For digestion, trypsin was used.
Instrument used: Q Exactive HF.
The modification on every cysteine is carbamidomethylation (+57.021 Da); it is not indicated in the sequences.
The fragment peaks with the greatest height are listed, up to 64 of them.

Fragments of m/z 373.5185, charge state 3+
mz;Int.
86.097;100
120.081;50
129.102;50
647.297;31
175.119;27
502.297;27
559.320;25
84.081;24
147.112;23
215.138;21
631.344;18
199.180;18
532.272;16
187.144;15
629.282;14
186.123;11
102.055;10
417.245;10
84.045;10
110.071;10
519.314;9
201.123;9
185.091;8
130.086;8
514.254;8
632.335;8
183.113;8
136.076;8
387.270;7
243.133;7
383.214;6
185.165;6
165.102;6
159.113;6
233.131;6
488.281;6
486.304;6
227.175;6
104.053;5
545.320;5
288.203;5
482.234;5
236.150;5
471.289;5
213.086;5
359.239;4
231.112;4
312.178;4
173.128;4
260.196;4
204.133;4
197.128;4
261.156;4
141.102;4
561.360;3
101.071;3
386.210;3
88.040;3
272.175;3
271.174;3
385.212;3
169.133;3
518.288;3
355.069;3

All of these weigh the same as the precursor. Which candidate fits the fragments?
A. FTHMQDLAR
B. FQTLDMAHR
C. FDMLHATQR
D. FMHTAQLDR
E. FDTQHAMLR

B

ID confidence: firm, 99%
Ions assigned:
86.10  imm. L/I
120.08  imm. F
175.12  y1
629.28  y5
84.05  imm. Q-NH3
110.07  imm. H
514.25  y4
383.21  y3
104.05  imm. M
312.18  y2
101.07  imm. Q
88.04  imm. D